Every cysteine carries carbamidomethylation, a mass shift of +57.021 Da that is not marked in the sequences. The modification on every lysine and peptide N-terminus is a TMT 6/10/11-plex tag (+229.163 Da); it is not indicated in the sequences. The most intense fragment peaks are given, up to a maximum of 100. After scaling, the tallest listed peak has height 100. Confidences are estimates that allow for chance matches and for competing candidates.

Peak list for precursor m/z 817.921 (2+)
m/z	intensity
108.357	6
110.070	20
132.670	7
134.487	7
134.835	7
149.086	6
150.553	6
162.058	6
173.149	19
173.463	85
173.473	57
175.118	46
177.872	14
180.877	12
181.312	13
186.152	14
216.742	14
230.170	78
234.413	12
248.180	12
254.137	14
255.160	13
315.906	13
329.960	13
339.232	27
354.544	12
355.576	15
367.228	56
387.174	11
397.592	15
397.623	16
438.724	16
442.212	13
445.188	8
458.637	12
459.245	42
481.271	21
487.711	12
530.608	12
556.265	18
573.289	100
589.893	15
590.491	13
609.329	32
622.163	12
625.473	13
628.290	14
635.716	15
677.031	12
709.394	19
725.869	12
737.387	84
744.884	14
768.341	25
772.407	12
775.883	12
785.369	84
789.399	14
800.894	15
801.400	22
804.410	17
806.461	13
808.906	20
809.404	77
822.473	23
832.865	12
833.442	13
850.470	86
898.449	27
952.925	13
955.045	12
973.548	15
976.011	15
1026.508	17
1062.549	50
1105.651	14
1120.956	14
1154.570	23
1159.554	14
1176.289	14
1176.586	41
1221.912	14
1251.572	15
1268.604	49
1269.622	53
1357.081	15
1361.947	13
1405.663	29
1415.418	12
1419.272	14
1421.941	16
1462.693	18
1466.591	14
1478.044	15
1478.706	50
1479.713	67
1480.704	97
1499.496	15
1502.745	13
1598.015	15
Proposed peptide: HNQQIPN(deam)NHFR - high
Mods: deamidation on N7
Monoisotopic mass: 1633.8276 Da
Cleavages seen: 8 of 10
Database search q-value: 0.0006
Protein match: 60S ribosomal protein L13 (CTHT_0045000, G0S992)
Taxon: Chaetomium thermophilum
Observed mass: 1633.827 Da
Matched peaks: 110.070 [immonium H]; 175.118 [y1]; 230.170 [intact tag]; 339.232 [a1]; 367.228 [b1]; 459.245 [y3]; 481.271 [b2]; 556.265 [y4-NH3]; 573.289 [y4]; 609.329 [b3]; 709.394 [a4]; 737.387 [b4]; 768.341 [y6-NH3]; 785.369 [y6]; 808.906 [parent-H2O++]; 809.404 [parent-NH3++]; 822.473 [a5]; 833.442 [b5-NH3]; 850.470 [b5]; 898.449 [y7]; 1026.508 [y8]; 1062.549 [b7]; 1154.570 [y9]; 1176.586 [b8]; 1251.572 [y10-NH3]; 1268.604 [y10]

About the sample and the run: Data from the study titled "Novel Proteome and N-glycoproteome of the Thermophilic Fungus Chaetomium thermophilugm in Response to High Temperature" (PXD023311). The biological source of the sample is Thermochaetoides thermophila. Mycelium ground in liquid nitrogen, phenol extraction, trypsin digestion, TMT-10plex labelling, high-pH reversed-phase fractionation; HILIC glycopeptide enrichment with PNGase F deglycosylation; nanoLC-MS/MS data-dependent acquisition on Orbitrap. Cleaved with trypsin. Fragment spectra were generated by HCD and measured on Q Exactive Plus.